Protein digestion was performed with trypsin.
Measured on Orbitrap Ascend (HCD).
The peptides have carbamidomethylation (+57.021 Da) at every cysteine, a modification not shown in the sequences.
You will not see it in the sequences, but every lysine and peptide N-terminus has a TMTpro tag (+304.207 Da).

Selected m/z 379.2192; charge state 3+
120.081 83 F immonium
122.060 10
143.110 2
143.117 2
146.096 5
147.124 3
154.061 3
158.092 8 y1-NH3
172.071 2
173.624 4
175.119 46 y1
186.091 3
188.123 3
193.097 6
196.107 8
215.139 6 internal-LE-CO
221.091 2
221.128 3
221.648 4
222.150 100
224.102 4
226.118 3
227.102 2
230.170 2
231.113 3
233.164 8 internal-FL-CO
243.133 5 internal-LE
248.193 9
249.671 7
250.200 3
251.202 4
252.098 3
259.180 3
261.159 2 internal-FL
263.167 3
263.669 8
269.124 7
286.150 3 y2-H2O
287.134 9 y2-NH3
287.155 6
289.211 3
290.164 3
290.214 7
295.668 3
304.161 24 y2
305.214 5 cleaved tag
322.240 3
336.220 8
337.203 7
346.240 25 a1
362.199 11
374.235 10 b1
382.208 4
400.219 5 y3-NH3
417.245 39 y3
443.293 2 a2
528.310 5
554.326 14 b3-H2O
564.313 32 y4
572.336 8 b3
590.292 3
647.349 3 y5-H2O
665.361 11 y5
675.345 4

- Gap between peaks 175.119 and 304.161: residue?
  Between the peaks lies a gap of 129.042, matching glutamate (E), for which the residue mass is 129.043.

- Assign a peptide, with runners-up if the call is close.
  {"S[Dehydrated]PTFLER": "90%"}